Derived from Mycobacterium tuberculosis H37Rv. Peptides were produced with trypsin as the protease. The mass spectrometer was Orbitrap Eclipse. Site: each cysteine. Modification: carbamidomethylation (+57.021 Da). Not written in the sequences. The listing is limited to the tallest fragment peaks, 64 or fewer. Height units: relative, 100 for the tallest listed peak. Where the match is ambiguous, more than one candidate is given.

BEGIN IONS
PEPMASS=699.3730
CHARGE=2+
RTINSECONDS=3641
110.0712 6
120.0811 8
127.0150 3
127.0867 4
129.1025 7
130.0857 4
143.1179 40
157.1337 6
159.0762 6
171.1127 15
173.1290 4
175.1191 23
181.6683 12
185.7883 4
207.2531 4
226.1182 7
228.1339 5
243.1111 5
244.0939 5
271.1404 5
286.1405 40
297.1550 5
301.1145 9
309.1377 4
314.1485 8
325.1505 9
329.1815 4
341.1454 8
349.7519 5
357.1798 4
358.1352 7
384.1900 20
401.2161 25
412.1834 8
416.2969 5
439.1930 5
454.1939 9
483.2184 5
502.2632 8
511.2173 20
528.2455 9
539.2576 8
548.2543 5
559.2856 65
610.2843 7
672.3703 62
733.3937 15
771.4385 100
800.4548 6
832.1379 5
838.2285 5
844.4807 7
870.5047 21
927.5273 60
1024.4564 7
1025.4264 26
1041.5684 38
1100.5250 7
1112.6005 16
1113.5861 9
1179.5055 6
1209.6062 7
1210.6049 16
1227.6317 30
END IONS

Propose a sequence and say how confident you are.
AVDANGVVLGTPER (0.99)

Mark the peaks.
771.4385 [y7]; 559.2856 [y5]; 672.3703 [y6]; 927.5273 [y9]; 286.1405 [b3]; 143.1179 [a2]; 1041.5684 [y10]; 1227.6317 [y12]; 401.2161 [y3]; 175.1191 [y1]; 870.5047 [y8]; 384.1900 [y3-NH3]; 511.2173 [b6-NH3]; 1112.6005 [y11]; 1210.6049 [y12-NH3]; 171.1127 [b2]; 301.1145 [internal-DAN]; 454.1939 [b5-NH3]; 528.2455 [b6]; 502.2632 [y4]; 610.2843 [b7-NH3]; 358.1352 [internal-DANG]; 159.0762 [internal-GT]; 271.1404 [internal-NGV]; 243.1111 [internal-ANG]; 357.1798 [b4]; 329.1815 [a4]

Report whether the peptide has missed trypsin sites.
No missed sites.

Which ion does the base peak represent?
Ion: y7. m/z: 771.4385. Corresponds to the last 7 residues (VLGTPER), charge 1+.

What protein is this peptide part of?
2-C-methyl-D-erythritol 4-phosphate cytidylyltransferase (ispD, P9WKG9), residues 144 to 157.